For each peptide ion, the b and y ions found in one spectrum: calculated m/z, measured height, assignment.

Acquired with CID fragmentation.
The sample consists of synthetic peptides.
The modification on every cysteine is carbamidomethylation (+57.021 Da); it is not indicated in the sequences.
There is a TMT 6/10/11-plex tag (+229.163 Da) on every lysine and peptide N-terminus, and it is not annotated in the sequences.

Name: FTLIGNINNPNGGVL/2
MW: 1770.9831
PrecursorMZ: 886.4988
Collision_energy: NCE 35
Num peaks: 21
345.21 16 y4
377.24 32 b1
478.29 63 b2
556.31 412 y6
591.37 190 b3
670.35 206 y7
704.45 555 b4
761.48 79 b5
784.39 381 y8
875.52 111 b6
897.48 32 y9
988.60 428 b7
1011.52 48 y10
1068.54 333 y11
1102.65 349 b8
1181.63 143 y12
1216.69 999 b9
1294.71 16 y13
1395.76 16 y14
1427.78 32 b11
1541.83 16 b13

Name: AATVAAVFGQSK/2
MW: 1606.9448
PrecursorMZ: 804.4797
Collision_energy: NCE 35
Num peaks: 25
301.21 78 b1
372.24 104 b2
376.28 70 y1
463.31 113 y2
473.29 200 b3
483.28 17 y7++
518.80 26 y8++
572.36 573 b4
591.37 61 y3
643.40 313 b5
648.39 269 y4
654.38 9 y11++
714.43 426 b6
795.46 999 y5
813.50 191 b7
894.52 269 y6
960.57 182 b8
965.56 261 y7
1017.59 70 b9
1036.60 356 y8
1135.67 139 y9
1145.65 70 b10
1232.68 217 b11
1236.71 104 y10
1307.75 78 y11

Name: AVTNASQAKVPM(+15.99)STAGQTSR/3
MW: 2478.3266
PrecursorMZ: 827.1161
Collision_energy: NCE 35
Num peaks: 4
665.40 384 b9++
714.93 999 b10++
990.01 77 y17++
1051.48 230 y10

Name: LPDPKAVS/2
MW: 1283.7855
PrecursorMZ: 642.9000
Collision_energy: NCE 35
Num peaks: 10
343.25 280 b1
471.78 20 y7++
505.33 40 b5++
540.84 130 b6++
555.33 879 b3
590.38 330 b7++
633.41 60 y4
730.47 999 y5
845.49 10 y6
942.55 410 y7

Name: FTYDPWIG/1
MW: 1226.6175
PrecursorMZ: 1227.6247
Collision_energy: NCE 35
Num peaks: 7
377.24 20 b1
478.29 30 b2
641.35 40 b3
756.38 999 b4
853.43 10 b5
1039.51 120 b6
1152.59 240 b7

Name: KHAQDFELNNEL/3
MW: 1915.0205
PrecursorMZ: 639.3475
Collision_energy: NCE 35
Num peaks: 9
519.81 83 b5++
593.34 125 b6++
602.31 999 y5
657.86 500 b7++
714.41 625 b8++
724.49 42 b2
771.43 750 b9++
828.45 500 b10++
892.97 250 b11++